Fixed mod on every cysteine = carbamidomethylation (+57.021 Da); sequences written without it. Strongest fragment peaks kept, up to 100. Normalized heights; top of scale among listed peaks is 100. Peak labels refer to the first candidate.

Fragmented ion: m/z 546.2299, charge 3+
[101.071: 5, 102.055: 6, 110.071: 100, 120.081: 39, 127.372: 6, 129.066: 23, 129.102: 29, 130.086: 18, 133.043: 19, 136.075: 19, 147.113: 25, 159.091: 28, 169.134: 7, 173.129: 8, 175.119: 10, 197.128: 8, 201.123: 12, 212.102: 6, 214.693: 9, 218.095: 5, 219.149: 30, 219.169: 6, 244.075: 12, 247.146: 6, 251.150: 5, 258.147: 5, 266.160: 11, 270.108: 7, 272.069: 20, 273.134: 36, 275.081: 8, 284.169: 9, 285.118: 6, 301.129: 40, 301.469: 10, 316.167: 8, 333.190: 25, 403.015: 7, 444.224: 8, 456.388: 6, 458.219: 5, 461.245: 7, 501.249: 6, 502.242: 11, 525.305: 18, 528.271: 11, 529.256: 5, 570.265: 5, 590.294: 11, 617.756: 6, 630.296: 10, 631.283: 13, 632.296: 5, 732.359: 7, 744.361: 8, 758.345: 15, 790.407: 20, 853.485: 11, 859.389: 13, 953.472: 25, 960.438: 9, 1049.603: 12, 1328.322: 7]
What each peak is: 102.055 (a1), 110.071 (imm H), 129.102 (y1-H2O), 130.086 (y1-NH3), 133.043 (imm C(cam)), 147.113 (y1), 266.160 (y2-H2O), 272.069 (b2-H2O), 275.081 (GGC internal), 284.169 (y2), 502.242 (y4), 617.756 (y11++), 631.283 (y5), 744.361 (y6), 859.389 (y7), 960.438 (y8)
Rank 1: ECIGGCTDLESMHK
Confidence: 99%
Mods: only the fixed ones | Formula: C64H105N19O25S3 | Calculated monoisotopic mass: 1635.6691 Da | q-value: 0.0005 | Residues the ladder does not order: E1-I3, G4-C6, S11-M12

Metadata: The sample was prepared from Sus scrofa domesticus. Peptides were produced with trypsin as the protease. For these measurements the instrument was Q Exactive HF and fragmentation was done by HCD.